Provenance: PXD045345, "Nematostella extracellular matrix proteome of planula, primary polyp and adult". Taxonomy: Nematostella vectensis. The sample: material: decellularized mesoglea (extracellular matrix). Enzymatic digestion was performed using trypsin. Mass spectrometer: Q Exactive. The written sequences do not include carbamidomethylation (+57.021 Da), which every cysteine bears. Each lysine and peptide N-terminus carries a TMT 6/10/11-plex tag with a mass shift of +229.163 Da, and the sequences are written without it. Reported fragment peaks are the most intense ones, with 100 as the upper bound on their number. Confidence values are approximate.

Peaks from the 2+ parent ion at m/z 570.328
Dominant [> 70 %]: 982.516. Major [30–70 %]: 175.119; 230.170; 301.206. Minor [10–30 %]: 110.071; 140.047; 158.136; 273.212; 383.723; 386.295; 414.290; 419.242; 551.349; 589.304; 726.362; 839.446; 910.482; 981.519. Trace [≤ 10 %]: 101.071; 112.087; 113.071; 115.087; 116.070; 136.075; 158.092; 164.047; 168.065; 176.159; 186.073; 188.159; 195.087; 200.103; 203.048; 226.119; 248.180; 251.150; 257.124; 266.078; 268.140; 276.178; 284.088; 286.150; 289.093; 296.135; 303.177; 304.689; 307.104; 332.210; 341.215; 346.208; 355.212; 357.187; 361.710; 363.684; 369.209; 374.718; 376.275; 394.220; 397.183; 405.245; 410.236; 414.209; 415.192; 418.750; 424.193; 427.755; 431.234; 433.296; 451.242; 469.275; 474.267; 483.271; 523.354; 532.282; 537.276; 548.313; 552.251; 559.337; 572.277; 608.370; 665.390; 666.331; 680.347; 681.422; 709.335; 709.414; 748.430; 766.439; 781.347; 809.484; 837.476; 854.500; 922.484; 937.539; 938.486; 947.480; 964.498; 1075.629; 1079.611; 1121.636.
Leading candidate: AIHGTGAQR
How sure: confident
PTMs: only the fixed ones
Molecular formula: C45[13C]4H83N16[15N]O14
Share of listed intensity explained: 57%
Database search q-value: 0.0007
Source protein: Uncharacterized protein (NEMVEDRAFT_v1g110064, A7S9M0)
Taxon: Nematostella vectensis
Measured neutral mass: 1138.641 Da
Residues the ladder does not order: none
Ion assignments: 175.12: y1; 303.18: y2; 431.23: y4; 532.28: y5; 589.30: y6; 726.36: y7; 363.68: y7^2; 839.45: y8; 301.21: b1; 414.29: b2; 551.35: b3; 608.37: b4; 304.69: b4^2; 709.41: b5; 355.21: b5^2; 766.44: b6; 383.72: b6^2; 837.48: b7; 419.24: b7^2; 483.27: b8^2; 158.09: y1-NH3; 286.15: y2-NH3; 357.19: y3-NH3; 414.21: y4-NH3; 572.28: y6-NH3; 709.34: y7-NH3; 346.21: b5-H2O^2; 748.43: b6-H2O; 374.72: b6-H2O^2; 410.24: b7-H2O^2; 474.27: b8-H2O^2; 273.21: a1; 386.30: a2; 523.35: a3; 681.42: a5; 809.48: a7; 195.09: internal HG; 200.10: internal AQ; 251.15: internal IH; 257.12: internal GAQ; 296.14: internal HGT; 101.07: imm. Q; 110.07: imm. H; 112.09: imm. R-NH3; 230.17: whole tag